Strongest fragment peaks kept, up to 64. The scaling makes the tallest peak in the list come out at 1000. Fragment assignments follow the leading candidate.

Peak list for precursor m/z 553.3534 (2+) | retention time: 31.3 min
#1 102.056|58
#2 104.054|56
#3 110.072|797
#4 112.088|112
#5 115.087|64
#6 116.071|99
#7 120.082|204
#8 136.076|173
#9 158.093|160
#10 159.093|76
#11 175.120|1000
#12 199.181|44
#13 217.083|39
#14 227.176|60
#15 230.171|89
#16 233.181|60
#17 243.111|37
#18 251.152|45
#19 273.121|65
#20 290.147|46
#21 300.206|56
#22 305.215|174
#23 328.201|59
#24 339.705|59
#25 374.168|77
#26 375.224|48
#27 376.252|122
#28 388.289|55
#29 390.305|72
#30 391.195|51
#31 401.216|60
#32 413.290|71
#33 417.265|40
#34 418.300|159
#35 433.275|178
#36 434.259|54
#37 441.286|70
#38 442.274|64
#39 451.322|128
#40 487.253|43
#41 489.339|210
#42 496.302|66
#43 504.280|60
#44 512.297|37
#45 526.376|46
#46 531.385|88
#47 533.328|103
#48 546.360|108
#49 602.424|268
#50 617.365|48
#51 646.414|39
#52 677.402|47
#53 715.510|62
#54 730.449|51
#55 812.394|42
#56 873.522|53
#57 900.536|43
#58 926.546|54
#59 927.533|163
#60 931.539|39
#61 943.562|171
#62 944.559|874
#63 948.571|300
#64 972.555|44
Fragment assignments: 175.120 = y1, 290.147 = y2, 391.195 = y3, 504.280 = y4, 617.365 = y5, 730.449 = y6, 376.252 = b1, 489.339 = b2, 602.424 = b3, 715.510 = b4, 158.093 = y1-NH3, 273.121 = y2-NH3, 374.168 = y3-NH3, 487.253 = y4-NH3, 112.088 = R-NH3 immonium, 305.215 = whole tag
Rank 1: [+304.2071]-ALLLTDR [0.99]
Mods: a TMTpro tag on the N-terminus; Mass error: +8.6 ppm; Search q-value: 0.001; Protein match: Unconventional myosin-Ig (Myo1g, Q5SUA5); Location: 894-900; Protein's organism: Mus musculus

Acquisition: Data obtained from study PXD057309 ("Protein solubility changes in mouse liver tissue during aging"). Sample source (organism): Mus musculus. The study examines how protein solubility changes in mouse liver with age, profiling soluble and insoluble (insolubilome) protein fractions. Liver tissue fractions from mice of different ages were TMT 18-plex labelled, pooled and fractionated, so each run holds all conditions. Recorded for this sample: run type: fraction series; material: liver; fraction: 48. Enzyme: trypsin. Fragment spectra were generated by HCD and measured on Orbitrap Exploris 480.